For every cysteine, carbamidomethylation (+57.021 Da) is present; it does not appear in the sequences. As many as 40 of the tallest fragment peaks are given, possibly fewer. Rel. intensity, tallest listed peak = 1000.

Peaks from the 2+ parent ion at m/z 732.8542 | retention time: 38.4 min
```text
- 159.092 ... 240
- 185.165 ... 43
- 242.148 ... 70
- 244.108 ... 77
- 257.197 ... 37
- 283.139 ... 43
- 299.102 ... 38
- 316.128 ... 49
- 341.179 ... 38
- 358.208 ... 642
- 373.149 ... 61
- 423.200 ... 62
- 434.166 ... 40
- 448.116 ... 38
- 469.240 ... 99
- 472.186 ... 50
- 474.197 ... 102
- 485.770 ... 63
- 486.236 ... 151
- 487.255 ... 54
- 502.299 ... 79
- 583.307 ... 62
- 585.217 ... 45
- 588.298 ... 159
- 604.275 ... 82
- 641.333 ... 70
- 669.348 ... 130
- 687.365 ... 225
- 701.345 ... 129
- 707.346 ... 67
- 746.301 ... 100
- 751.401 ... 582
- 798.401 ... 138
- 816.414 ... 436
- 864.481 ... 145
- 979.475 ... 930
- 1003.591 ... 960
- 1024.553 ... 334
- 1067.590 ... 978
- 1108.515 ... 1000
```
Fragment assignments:
  159.09 W immonium
  244.11 internal GW
  316.13 internal WE
  341.18 y3-NH3
  358.21 y3
  373.15 internal GWE
  469.24 y4-H2O
  486.24 b4
  487.26 y4
  588.30 y5
  669.35 y6-H2O
  687.37 y6
  798.40 y7-H2O
  816.41 y7
  979.48 y8
  1108.52 y9
Best match: LGWEYEVTEPNK
Confidence: 0.99
Other possibilities: none
Chemical formula: C67H97N15O22 | Calculated mass: 1463.6933 Da | Precursor error: +0.4 ppm | Intensity explained: 51% | Bonds covered: 7 of 11 | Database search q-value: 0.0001 | Order not fixed by the main ion series: L1-W3, P10-K12

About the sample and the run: Sample organism: Chlamydomonas reinhardtii. Sample details: material: cells, membrane-enriched pellet; treatment: control (UV-B blocked); time: 16 h; medium: High Salt Medium. Protease for the digest: trypsin. Analysis was carried out on Q Exactive HF.